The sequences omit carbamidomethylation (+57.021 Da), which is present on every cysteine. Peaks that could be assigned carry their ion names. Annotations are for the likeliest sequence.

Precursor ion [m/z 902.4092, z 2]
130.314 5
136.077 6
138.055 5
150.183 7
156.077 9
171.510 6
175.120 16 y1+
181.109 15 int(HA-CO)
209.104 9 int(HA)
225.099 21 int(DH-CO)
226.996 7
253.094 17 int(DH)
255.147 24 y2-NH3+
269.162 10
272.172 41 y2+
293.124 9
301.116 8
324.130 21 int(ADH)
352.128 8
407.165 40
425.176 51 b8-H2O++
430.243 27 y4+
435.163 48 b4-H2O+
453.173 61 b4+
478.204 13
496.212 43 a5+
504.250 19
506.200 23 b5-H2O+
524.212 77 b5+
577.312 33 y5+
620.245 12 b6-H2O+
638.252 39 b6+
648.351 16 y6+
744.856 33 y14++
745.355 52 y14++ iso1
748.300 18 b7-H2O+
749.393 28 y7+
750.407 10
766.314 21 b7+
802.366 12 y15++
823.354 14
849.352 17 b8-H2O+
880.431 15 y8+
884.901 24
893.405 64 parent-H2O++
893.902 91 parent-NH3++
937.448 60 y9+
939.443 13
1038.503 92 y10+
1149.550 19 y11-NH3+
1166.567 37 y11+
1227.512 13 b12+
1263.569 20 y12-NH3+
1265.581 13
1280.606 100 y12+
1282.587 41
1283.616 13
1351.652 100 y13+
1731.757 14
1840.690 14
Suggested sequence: EADHANQTGMTAFGTPR
Certainty: 99%
Not ruled out: none
Molecular formula: C74H114N24O27S; Bonds covered: 14 of 16; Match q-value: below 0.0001; Residues the ladder does not order: E1-A2, G14-T15

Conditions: The proteins were cleaved with trypsin. Fragmentation used: HCD.